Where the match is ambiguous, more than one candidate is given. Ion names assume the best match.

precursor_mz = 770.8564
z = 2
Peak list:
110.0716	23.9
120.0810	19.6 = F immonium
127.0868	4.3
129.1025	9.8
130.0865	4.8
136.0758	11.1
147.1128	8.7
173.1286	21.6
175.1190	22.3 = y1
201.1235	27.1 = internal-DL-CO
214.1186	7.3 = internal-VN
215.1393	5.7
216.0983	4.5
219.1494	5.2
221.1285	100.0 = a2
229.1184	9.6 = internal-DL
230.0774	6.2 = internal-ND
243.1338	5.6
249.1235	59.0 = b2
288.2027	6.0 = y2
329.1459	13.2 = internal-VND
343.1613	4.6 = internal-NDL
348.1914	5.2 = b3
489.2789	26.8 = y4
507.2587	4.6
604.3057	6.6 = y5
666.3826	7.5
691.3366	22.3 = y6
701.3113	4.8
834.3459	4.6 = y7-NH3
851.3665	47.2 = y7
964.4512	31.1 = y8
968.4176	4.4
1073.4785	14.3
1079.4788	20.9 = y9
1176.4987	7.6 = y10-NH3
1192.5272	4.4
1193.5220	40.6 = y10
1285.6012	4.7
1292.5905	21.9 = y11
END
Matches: {"TFVNDLC[Carbamidomethyl]SDSNLR": "99%"}
Mods: carbamidomethylation on C7
Theoretical neutral mass: 1539.6988 Da
Precursor mass error: -0.3 ppm
Backbone bonds with an ion: 10 of 12
Precursor neutral mass: 1539.698 Da
Termini: one end was not made by the enzyme

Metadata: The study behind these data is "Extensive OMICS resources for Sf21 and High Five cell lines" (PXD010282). The study's record names Spodoptera frugiperda and Trichoplusia ni. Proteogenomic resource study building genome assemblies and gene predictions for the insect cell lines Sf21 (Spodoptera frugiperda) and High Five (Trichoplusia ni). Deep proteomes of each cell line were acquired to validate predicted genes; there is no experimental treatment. Experimental condition: strain: Sf21; material: cells; extract: tryptic peptides, high pH reversed-phase prefractionated; method: MaxQuant Andromeda peak list, HCD FTMS. The peptides come from proteins digested with trypsin. Processing: isotope clusters collapsed and converted to charge 1; other peaks left as measured.